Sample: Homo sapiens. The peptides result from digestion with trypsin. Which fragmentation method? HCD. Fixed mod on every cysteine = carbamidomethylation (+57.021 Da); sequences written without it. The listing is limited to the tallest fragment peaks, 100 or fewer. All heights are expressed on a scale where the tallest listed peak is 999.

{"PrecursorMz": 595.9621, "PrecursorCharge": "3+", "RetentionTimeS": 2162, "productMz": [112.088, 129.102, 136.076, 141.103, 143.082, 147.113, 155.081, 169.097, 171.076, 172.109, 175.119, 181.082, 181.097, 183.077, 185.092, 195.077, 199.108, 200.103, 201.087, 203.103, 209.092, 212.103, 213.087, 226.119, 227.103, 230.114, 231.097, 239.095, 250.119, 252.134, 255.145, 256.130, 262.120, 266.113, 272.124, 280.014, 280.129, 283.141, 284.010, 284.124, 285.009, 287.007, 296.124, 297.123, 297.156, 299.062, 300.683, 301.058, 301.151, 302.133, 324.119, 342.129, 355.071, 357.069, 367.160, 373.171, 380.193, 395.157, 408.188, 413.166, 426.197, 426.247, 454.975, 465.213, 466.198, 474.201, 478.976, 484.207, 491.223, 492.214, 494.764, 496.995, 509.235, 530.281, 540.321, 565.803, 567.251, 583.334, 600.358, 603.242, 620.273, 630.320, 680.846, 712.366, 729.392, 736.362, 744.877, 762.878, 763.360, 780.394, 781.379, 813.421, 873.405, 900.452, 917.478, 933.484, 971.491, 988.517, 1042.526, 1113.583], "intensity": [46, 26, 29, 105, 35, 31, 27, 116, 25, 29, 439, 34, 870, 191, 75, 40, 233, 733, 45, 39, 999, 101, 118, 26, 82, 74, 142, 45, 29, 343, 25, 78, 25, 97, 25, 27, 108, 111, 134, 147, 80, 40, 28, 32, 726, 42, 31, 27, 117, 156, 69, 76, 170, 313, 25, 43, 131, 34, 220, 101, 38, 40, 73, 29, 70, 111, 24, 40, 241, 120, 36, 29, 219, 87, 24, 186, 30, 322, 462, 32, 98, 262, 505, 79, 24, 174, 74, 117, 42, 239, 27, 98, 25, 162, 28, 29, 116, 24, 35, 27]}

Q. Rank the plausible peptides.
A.
1. EPAQTEAAASTEPATRR - near certain

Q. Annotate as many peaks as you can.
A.
mz,ion
209.09,b2-H2O
200.10,int AQ
297.16,int PAQ
680.85,y13(2+)
600.36,y5
175.12,y1
583.33,y5-NH3
630.32,y12(2+)
780.39,y15(2+)
199.11,a2
408.19,b4-H2O
509.24,b5-H2O
183.08,int EA-H2O
565.80,y11(2+)
736.36,y14-NH3(2+)
900.45,y8-NH3
302.13,int TEA
284.12,int TEA-H2O
231.10,int TE
213.09,int TE-H2O
301.15,int AQT
169.10,int PA
971.49,y9-NH3
283.14,int AQT-H2O
280.13,b3-H2O
141.10,int PA-CO
212.10,int QT-H2O
813.42,y7-NH3
530.28,y10(2+)
227.10,b2
712.37,y6-NH3
230.11,int QT
744.88,y14(2+)
112.09,imm(R-NH3)
201.09,int EA
373.17,int TEAA
426.25,int PATR
203.10,int TE-CO
426.20,b4
494.76,y9(2+)
143.08,int AA
1042.53,y10-NH3
300.68,y5(2+)
172.11,int AQ-CO
917.48,y8
272.12,int EAA
988.52,y9